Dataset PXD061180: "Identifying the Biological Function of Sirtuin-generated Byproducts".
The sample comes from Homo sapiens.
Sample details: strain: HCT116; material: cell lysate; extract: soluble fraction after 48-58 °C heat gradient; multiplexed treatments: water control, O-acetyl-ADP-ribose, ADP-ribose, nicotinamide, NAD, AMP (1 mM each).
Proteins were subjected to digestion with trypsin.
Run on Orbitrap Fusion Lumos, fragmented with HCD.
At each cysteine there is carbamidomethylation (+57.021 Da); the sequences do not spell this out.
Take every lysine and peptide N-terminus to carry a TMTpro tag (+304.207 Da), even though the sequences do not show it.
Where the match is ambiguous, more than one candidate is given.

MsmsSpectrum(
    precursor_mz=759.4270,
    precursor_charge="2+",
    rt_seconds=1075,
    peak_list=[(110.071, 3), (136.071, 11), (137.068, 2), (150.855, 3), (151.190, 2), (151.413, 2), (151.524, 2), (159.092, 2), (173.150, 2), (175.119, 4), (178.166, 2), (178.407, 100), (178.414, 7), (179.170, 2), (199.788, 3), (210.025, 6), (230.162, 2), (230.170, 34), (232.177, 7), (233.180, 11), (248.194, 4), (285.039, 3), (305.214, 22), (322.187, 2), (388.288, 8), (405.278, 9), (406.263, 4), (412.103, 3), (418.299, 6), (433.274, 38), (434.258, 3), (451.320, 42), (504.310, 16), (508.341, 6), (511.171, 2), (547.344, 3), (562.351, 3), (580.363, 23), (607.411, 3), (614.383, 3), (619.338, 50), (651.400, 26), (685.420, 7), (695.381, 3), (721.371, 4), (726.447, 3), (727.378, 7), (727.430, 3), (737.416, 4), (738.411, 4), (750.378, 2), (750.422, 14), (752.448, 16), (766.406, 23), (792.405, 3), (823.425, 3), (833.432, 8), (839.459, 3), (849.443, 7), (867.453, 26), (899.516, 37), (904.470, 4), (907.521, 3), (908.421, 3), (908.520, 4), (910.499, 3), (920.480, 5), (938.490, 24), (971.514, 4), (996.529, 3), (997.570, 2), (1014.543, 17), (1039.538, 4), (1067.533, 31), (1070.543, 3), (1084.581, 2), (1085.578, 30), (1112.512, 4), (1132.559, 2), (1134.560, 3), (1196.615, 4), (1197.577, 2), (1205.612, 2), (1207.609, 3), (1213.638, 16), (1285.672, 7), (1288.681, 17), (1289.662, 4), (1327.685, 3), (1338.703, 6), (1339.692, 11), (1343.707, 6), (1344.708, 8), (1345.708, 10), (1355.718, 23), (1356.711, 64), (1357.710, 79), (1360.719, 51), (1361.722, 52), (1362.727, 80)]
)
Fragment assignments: {"tag ion": 305.214, "a1": 405.278, "b1": 433.274, "y1": 451.320, "b2": 504.310, "y2-H2O": 562.351, "y2": 580.363, "b3": 619.338, "y3": 651.400, "a4": 738.411, "precursor-H2O++": 750.422, "y4": 752.448, "b4": 766.406, "a5": 839.459, "b5-H2O": 849.443, "b5": 867.453, "y5": 899.516, "a6": 910.499, "b6-H2O": 920.480, "b6": 938.490, "y6-H2O": 996.529, "y6": 1014.543, "a7": 1039.538, "b7": 1067.533, "y7": 1085.578}
Putative peptide: QADFTAEK (firm)
Modified residues: only the fixed ones | Mass error: +0.8 ppm | Matched intensity: 38% | Cleavages seen: 7 of 7 | Protein match: Intracellular hyaluronan-binding protein 4 (HABP4, Q5JVS0) | Residues: 159-166